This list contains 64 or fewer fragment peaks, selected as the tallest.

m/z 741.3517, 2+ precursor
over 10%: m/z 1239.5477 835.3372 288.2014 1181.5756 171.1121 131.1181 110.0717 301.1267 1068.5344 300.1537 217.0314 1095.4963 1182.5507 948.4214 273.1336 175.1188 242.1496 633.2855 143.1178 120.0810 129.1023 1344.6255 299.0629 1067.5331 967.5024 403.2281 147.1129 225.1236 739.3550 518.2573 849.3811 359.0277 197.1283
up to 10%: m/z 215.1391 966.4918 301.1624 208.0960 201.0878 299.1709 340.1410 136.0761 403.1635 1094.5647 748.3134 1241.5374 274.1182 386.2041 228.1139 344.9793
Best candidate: LQGSFISDDDVER isolated at M+1
Probability: 90%
Runners-up: HYSAFSGTDLDIR - 5%
Modifications: none; Calculated mass: 1479.6842 Da; Neutral mass: 1480.689 Da (M+1 peak)
Matched peaks (best match): imm(F) (120.08), y1+ (175.12), b2-NH3+ (225.12), b2+ (242.15), b3+ (299.17), b4+ (386.20), y3+ (403.23), y4+ (518.26), y5+ (633.29), y6+ (748.31), y7+ (835.34), y8+ (948.42), y9+ (1095.50), y11+ (1239.55)

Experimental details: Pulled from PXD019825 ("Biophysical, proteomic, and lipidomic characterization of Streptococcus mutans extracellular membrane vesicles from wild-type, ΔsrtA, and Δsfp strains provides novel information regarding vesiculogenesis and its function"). Sample: Streptococcus mutans serotype C. Proteolytic enzyme: trypsin. The measurements were made on Q Exactive HF.